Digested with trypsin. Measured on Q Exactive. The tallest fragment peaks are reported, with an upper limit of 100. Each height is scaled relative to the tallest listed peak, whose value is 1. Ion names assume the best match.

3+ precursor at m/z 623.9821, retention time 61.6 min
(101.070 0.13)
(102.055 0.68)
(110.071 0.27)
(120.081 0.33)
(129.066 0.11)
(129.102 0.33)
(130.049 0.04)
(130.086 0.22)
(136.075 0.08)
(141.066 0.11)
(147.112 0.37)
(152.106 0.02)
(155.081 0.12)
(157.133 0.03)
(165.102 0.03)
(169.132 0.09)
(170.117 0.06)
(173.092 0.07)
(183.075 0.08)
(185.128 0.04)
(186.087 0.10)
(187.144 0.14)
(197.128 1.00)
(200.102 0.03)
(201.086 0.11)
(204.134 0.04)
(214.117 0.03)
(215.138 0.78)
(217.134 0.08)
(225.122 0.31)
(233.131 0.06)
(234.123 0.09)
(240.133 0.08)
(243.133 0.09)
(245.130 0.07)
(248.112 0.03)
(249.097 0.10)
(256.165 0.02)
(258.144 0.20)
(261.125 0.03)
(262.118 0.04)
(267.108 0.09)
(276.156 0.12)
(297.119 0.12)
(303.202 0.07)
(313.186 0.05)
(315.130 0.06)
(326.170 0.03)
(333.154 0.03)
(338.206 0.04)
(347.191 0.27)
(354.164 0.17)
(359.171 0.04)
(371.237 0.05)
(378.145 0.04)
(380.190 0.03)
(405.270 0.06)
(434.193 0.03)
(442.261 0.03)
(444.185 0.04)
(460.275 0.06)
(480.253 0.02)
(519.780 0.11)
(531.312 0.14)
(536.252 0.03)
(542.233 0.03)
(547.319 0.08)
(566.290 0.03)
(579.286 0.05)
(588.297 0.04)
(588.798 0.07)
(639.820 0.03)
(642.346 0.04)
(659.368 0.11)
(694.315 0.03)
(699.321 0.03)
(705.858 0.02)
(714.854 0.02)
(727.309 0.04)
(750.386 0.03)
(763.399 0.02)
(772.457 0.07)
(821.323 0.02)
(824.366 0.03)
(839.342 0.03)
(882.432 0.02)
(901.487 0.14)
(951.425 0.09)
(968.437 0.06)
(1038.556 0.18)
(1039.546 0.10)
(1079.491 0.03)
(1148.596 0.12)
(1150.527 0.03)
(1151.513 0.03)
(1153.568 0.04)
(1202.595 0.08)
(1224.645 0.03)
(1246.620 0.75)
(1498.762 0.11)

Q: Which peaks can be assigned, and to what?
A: y1 (147.112); y2 (276.156); y3 (347.191); y4 (460.275); y5 (531.312); y6 (659.368); y7 (772.457); y9 (1038.556); y9++ (519.780); y13 (1498.762); b2 (243.133); y1-H2O (129.102); y1-NH3 (130.086); y2-H2O (258.144); y4-H2O (442.261); y6-NH3 (642.346); y10-H2O (1148.596); y12-NH3++ (705.858); b2-H2O (225.122); b3-H2O (354.164); b8-H2O (951.425); a1 (102.055); a2 (215.138); internal AL-CO (157.133); internal EA-CO (173.092); internal EA-H2O (183.075); internal AL (185.128); internal AN (186.087); internal QA (200.102); internal EA (201.086); internal NF-CO (234.123); internal HE-H2O (249.097); internal ALA (256.165); internal NF (262.118); internal HE (267.108); internal EAN-H2O (297.119); internal IQA (313.186); internal EAN (315.130); internal ANF (333.154); internal HEI (380.190); internal FQHE (542.233); immonium Q (101.070); immonium H (110.071); immonium F (120.081)

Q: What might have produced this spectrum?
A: ELEANFQHEIQALAEK 99%